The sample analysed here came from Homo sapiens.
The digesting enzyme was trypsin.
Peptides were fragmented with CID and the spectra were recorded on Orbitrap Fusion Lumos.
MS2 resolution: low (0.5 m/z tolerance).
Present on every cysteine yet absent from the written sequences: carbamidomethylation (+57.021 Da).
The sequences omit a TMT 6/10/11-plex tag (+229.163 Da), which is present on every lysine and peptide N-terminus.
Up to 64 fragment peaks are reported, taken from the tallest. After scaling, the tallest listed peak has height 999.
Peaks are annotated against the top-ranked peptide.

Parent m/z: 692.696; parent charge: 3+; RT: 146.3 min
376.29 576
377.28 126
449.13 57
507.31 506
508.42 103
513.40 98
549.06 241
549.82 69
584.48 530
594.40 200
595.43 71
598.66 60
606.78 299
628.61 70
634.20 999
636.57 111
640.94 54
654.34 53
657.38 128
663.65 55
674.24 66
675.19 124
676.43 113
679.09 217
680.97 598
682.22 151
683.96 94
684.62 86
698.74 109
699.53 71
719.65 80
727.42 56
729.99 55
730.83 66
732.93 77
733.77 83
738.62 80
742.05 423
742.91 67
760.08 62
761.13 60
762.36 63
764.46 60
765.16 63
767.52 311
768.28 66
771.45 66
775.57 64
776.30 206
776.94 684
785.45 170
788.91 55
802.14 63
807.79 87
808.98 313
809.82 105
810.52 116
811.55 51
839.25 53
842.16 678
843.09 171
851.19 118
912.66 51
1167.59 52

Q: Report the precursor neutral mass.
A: Multiplying (m/z − 1.00728) by 3 gives a neutral mass of 2075.066 Da.

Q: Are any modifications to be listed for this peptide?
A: Nope.

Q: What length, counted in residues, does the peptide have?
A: It contains 14 residues.

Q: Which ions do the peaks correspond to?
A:
376.29	y(1)
507.31	y(2)
594.40	y(3)
810.52	y(5)
513.40	b(6)^2
549.06	b(7)^2
1167.59	b(8)
584.48	b(8)^2
634.20	b(9)^2
698.74	b(10)^2
742.05	b(11)^2
785.45	b(12)^2
851.19	b(13)^2
732.93	b(11)-H2O^2
776.30	b(12)-H2O^2
842.16	b(13)-H2O^2
377.28	y(1) iso1
508.42	y(2) iso1
595.43	y(3) iso1
811.55	y(5) iso1

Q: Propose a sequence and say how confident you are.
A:
1. DFQEYLAAVESSMK [99%]